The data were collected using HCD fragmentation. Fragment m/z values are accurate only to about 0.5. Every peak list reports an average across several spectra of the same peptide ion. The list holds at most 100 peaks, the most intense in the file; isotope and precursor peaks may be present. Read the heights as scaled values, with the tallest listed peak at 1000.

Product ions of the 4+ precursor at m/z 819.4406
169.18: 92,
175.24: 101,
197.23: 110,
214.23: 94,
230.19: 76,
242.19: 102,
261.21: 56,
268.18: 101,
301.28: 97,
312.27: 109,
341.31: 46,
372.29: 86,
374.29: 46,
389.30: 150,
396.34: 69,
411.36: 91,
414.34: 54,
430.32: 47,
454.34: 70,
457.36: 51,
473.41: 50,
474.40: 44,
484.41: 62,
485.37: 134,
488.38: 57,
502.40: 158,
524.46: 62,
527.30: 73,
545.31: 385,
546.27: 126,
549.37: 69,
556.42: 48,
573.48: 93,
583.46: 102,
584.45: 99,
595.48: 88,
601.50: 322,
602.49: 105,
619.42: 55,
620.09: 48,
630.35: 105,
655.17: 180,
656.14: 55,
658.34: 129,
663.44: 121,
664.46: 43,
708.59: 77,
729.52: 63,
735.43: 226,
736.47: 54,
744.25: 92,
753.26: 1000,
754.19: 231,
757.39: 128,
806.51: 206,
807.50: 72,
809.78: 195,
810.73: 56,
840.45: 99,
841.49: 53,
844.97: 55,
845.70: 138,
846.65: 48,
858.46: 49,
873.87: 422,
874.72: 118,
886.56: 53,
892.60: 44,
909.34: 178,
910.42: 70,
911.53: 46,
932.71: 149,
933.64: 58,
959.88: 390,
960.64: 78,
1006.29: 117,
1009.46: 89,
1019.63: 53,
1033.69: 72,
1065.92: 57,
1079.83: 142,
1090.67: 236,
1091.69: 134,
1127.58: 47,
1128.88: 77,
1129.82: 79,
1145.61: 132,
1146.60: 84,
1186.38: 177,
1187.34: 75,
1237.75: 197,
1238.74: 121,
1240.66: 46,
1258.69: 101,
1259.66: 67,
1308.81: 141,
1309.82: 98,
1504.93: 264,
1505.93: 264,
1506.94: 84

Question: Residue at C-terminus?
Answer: Arginine, R.

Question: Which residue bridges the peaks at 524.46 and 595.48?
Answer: Here the gap is 71.02, a match for alanine (A) with its residue mass of 71.04.

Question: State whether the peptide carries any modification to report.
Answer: Yes, it has carbamidomethylation on C9.

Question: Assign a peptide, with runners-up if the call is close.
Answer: QLFLVPDGC[Carbamidomethyl]DLVTAGALPVAFGTSHLALVHR, 0.99

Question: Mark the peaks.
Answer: y1+ at 175.24, a2+ at 214.23, b2+ at 242.19, b5++ at 301.28, y2+ at 312.27, b3-NH3+ at 372.29, b3+ at 389.30, y3+ at 411.36, b4-H2O+ at 484.41, b4-NH3+ at 485.37, b4+ at 502.40, y4+ at 524.46, a5+ or b10++ at 573.48, b5-H2O+ at 583.46, y5+ at 595.48, b5+ at 601.50, b5+ isotope at 602.49, y11++ at 619.42, y12++ at 655.17, y6+ at 708.59, y14++ at 753.26, y15++ at 809.78, y16++ at 844.97, y17++ at 873.87, y18++ at 909.34, y8+ at 932.71, y8+ isotope at 933.64, y19++ at 959.88, y20++ at 1009.46, b20++ at 1019.63, y9+ at 1033.69, y21++ at 1065.92, y10+ at 1090.67, y10+ isotope at 1091.69, b10-H2O+ at 1127.58, b10+ at 1145.61, b10+ isotope at 1146.60, y11+ at 1237.75, y11+ isotope at 1238.74, b11-H2O+ at 1240.66, b11+ at 1258.69, b11+ isotope at 1259.66, y12+ at 1308.81, y12+ isotope at 1309.82, y14+ at 1504.93, y14+ isotope at 1505.93

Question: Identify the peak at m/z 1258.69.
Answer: What appears at m/z 1258.69 is b11+, namely the first 11 residues (QLFLVPDGCDL), charge 1+.

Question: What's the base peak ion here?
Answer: The m/z 753.26 peak is y14++, meaning the last 14 residues (PVAFGTSHLALVHR), charge 2+.

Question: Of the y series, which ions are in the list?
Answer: y1, y2, y3, y4, y5, y6, y8, y9, y10, y11, y12, y14, y15, y16, y17, y18, y19, y20 and y21.